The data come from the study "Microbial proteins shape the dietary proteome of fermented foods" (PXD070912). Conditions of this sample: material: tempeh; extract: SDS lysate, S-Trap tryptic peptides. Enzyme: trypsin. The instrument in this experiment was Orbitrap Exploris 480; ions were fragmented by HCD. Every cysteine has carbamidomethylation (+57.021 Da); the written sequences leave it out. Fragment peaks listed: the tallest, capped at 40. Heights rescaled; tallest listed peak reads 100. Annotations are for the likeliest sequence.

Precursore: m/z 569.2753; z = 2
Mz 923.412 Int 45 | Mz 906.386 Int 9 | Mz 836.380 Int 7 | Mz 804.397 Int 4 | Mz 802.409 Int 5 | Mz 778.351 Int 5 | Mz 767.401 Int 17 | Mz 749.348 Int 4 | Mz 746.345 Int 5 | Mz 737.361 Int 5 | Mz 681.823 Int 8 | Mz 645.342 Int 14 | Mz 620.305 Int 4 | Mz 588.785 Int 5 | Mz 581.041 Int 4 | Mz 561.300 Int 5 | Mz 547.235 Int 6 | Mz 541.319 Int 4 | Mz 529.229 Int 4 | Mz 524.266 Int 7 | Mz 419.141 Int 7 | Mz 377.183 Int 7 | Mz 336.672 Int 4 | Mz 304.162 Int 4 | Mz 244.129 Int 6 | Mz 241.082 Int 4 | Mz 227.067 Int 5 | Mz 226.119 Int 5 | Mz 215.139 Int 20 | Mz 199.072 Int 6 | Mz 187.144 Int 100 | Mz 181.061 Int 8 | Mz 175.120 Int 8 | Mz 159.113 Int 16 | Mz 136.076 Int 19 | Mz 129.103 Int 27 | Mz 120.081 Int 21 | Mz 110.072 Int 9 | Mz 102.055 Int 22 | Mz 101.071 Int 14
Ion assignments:
* 102.055 = imm E
* 120.081 = imm F
* 187.144 = a2
* 215.139 = b2
* 244.129 = internal-DK
* 377.183 = y3
* 419.141 = internal-SSED
* 620.305 = y5
* 749.348 = y6
* 836.380 = y7
* 906.386 = y8-NH3
* 923.412 = y8
Peptide: TISSEDKPFN
Posterior probability: 0.99
Runners-up: none
Modifications: none
Matched intensity: 53%
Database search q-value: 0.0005
Specificity: one end was not made by the enzyme